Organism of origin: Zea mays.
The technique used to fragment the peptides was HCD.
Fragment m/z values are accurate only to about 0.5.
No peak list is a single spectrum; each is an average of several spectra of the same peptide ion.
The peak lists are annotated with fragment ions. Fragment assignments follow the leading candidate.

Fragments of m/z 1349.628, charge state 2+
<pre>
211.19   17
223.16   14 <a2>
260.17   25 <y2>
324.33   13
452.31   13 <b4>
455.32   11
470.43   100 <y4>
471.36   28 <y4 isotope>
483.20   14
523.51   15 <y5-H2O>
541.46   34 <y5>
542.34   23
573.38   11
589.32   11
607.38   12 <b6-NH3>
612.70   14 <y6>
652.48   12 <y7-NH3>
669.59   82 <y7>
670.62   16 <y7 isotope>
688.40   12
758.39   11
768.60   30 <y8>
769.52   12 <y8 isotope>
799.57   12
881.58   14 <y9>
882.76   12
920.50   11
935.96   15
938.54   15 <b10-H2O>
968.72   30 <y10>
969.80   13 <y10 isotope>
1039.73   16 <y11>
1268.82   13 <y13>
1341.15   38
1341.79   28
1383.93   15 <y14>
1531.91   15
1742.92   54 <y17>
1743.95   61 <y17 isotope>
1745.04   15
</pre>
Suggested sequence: SYSNGDGSSTPDFDDNASLVGAAPLLK
Posterior probability: 99%
Modifications: none
Calculated mass: 2697.2406 Da
Explained intensity: 70%
Bond coverage: 13 of 26
Residues whose order the peaks leave open: S1-N4, G5-T10, P11-F13, D15-N16, P24-L25, L26-K27